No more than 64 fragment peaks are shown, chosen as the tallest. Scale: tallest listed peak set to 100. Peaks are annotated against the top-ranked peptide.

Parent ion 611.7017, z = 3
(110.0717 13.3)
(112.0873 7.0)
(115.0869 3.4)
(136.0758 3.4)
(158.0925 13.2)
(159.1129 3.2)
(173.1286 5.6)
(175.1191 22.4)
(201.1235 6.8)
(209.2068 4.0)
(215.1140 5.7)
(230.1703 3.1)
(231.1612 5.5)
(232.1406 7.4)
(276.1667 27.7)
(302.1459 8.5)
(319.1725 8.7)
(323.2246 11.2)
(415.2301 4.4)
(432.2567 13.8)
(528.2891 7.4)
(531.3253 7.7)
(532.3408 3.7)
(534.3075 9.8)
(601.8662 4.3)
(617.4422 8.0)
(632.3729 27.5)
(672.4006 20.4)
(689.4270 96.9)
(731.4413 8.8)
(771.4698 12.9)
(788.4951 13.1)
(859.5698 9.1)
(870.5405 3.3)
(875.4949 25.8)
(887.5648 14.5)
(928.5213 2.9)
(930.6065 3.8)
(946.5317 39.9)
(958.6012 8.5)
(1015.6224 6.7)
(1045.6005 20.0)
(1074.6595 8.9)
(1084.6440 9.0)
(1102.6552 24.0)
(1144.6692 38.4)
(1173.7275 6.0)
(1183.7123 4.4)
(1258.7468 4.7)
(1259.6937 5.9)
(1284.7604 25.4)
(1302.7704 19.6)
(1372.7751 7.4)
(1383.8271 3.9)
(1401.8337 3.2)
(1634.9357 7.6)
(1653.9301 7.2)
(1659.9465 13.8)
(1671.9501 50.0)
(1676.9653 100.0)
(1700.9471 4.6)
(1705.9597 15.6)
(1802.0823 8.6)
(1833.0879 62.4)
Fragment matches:
175.1191  y1
232.1406  y2
319.1725  y3
432.2567  y4
531.3253  y5
632.3729  y6
731.4413  y7
875.4949  y9
946.5317  y10
1045.6005  y11
1144.6692  y12
1259.6937  y13
1372.7751  y14
231.1612  b1^2
689.4270  b3
788.4951  b4
887.5648  b5
958.6012  b6
1015.6224  b7
1102.6552  b8
1302.7704  b10
1401.8337  b11
158.0925  y1-NH3
215.1140  y2-NH3
302.1459  y3-NH3
415.2301  y4-NH3
928.5213  y10-H2O
672.4006  b3-NH3
771.4698  b4-NH3
870.5405  b5-NH3
1084.6440  b8-H2O
1183.7123  b9-H2O
1284.7604  b10-H2O
1383.8271  b11-H2O
859.5698  a5
930.6065  a6
1074.6595  a8
1833.0879  precursor
173.1286  VT-CO internal
201.1235  VT internal
112.0873  immonium R-NH3
Candidate: (tmtpro)-RLDVVAGSVTVLSGR
Probability: 99%
Monoisotopic mass: 1832.0804 Da
Explained intensity: 67%
Bond coverage: 14 of 14
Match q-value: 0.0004
Protein match: EMILIN-1 (EMILIN1, Q9Y6C2)
Residues: 368-382
Species: Homo sapiens
Neutral mass: 1832.083 Da
Order taken from the database: none

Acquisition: Source organism: Homo sapiens. For digestion, trypsin was used. For these measurements the instrument was Q Exactive HF-X. Fragment m/z values are singly charged equivalents where a charge could be assigned, and as recorded otherwise.